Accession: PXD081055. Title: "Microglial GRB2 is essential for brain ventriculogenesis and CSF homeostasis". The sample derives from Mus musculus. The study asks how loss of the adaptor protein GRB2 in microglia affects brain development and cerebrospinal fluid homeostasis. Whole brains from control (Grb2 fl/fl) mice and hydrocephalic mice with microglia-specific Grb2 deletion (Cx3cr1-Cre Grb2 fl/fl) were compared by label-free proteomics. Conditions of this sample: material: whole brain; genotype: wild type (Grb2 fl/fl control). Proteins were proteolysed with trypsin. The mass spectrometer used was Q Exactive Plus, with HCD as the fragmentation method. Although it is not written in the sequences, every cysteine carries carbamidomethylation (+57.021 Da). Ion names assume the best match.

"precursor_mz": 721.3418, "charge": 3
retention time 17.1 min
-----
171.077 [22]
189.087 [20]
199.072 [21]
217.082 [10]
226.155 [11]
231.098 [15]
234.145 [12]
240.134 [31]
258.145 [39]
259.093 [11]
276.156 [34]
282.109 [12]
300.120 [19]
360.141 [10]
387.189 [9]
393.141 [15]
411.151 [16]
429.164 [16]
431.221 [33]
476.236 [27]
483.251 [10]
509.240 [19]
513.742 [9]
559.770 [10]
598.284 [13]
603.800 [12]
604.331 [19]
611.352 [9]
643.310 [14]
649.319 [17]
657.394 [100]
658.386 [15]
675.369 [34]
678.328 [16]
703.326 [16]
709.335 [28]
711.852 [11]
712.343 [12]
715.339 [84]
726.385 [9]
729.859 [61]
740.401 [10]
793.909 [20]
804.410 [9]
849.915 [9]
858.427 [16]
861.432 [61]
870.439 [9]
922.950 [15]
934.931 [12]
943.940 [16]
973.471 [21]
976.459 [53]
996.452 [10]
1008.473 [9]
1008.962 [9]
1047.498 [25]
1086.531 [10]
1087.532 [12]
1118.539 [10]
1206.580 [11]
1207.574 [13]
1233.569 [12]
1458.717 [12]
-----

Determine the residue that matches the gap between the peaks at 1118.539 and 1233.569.
Between the peaks lies a gap of 115.030, matching aspartate (D), for which the residue mass is 115.027.

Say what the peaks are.
y2 = 276.156, y4 = 476.236, y5 = 604.331, y6 = 675.369, y7 = 804.410, y8 = 861.432, y8++ = 431.221, y9 = 976.459, y10 = 1047.498, y11 = 1118.539, y11++ = 559.770, y12 = 1233.569, y14 = 1458.717, y14++ = 729.859, y15++ = 793.909, y16++ = 858.427, y17++ = 922.950, y18++ = 973.471, y18+++ = 649.319, y19+++ = 678.328, b2 = 217.082, b18++ = 943.940, y2-H2O = 258.145, y3-H2O = 387.189, y16-NH3++ = 849.915, b2-H2O = 199.072, b3-H2O = 300.120, b4-H2O = 429.164, b9-H2O++ = 513.742, b18-H2O++ = 934.931, a2 = 189.087, parent-H2O+++ = 715.339, internal-KP = 226.155, internal-TE = 231.098, internal-EE = 259.093, internal-TEE = 360.141, internal-PKDAAD = 598.284

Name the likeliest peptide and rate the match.
- ESTEEKPKDAADGEAKAEEK, firm